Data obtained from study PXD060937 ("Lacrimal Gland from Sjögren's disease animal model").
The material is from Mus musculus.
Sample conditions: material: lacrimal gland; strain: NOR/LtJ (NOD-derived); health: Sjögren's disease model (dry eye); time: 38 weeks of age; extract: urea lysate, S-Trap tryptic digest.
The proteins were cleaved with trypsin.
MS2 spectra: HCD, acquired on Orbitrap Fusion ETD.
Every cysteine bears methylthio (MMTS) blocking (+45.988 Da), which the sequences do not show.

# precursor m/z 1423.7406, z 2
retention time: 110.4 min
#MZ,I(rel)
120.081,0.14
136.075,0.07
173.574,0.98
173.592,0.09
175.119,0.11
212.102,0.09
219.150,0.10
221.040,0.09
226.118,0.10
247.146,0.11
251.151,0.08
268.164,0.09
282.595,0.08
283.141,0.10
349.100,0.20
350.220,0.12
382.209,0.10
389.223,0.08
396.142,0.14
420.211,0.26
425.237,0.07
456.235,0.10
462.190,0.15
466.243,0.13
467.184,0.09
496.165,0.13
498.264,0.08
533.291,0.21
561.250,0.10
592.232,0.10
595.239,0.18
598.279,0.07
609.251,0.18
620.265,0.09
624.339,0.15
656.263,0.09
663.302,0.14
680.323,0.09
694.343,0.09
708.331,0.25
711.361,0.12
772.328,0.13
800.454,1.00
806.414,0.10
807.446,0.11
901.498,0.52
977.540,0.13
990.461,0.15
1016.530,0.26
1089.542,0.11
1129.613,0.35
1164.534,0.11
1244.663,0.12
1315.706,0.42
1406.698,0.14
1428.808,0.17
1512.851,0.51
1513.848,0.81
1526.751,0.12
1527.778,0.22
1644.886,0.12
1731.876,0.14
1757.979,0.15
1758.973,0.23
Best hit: FVCAQLPNAVLESISVIDTPGILSGEK
Match probability: 99%
Mods: only the fixed ones | Monoisotopic mass: 2845.4606 Da | Explained intensity: 46%
Assignments:
ion	m/z
imm F	120.08
a2	219.15
b2	247.15
internal PNA	283.14
internal CAQ	349.10
internal PNAV	382.21
b3	396.14
y4	420.21
b4	467.18
y5	533.29
b5	595.24
internal PNAVLE	624.34
b6	708.33
y8	800.45
y9	901.50
b9	990.46
y10	1016.53
b10	1089.54
y11	1129.61
y13	1315.71
y14	1428.81
y16	1644.89
y17	1757.98
y17 iso1	1758.97